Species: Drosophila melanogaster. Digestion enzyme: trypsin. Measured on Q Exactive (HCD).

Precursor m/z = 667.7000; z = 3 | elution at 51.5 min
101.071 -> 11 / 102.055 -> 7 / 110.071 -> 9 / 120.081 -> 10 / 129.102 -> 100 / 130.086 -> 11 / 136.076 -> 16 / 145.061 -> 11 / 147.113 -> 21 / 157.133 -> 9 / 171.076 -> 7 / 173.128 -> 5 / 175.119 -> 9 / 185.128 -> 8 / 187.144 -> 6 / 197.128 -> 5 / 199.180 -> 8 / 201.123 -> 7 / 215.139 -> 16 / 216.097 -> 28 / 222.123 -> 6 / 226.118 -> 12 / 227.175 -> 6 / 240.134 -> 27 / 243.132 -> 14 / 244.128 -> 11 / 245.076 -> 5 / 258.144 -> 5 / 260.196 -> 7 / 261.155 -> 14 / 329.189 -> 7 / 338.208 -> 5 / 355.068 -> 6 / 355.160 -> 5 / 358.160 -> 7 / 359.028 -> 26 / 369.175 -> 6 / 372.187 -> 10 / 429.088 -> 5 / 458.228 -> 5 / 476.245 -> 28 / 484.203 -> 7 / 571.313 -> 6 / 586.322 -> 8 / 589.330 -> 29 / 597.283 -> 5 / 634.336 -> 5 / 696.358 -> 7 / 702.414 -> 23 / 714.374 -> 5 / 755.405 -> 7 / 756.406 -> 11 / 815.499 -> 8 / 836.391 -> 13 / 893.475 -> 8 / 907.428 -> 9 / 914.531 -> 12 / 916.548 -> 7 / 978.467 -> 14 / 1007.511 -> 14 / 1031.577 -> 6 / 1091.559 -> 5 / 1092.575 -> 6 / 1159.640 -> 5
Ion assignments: 101.071 imm(Q); 102.055 a1; 129.102 y1-H2O; 130.086 y1-NH3; 147.113 y1; 240.134 b2-H2O; 244.128 y2-NH3; 258.144 b2; 261.155 y2; 358.160 int. EDL; 369.175 b3-H2O; 372.187 y3-NH3; 476.245 y4; 484.203 b4-H2O; 571.313 y5-H2O; 589.330 y5; 597.283 b5-H2O; 696.358 b6-H2O; 702.414 y6; 714.374 b6; 815.499 y7; 916.548 y8; 1031.577 y9; 1159.640 y10
Rank 1: EKEDLVKQDTLILSQNK
Estimated confidence: high, 99%
Also possible: nothing close
Theoretical neutral mass: 2000.0790 Da
Error: -0.4 ppm
Backbone bonds with an ion: 11 of 16
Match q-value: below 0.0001
From protein: FACT complex subunit spt16 (dre4, Q8IRG6)
Location: 647-663